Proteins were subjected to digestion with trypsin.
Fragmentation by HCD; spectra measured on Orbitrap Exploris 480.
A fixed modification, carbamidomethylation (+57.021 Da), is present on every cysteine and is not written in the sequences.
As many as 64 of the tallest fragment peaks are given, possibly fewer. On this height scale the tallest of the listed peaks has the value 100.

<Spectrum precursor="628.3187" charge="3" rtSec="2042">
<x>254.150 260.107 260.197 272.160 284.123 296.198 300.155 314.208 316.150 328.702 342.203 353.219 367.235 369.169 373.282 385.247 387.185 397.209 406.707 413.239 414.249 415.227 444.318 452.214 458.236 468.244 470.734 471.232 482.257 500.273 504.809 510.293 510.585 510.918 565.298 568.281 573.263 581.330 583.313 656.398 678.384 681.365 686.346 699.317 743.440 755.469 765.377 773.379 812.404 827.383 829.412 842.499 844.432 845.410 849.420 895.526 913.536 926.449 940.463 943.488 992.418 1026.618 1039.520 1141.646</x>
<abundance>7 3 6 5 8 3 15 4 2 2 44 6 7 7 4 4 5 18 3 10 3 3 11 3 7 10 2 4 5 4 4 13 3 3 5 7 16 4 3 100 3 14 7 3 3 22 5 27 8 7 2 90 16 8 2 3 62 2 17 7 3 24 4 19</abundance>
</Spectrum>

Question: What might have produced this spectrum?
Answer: IPPEMLMQVASIDDPAR
Certainty: 99%
Other candidates: none

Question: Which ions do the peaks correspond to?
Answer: 458.236 y4, 568.281 b5, 573.263 y5, 681.365 b6, 686.346 y6, 773.379 y7, 812.404 b7, 827.383 y8-NH3, 940.463 b8, 943.488 y9
Probably mixed in: IDLASVPDALLK [z=2] - 260.197 y2, 342.203 b3, 373.282 y3, 413.239 b4, 444.318 y4, 500.273 b5, 656.398 y6, 755.469 y7, 842.499 y8, 913.536 y9, 1026.618 y10, 1141.646 y11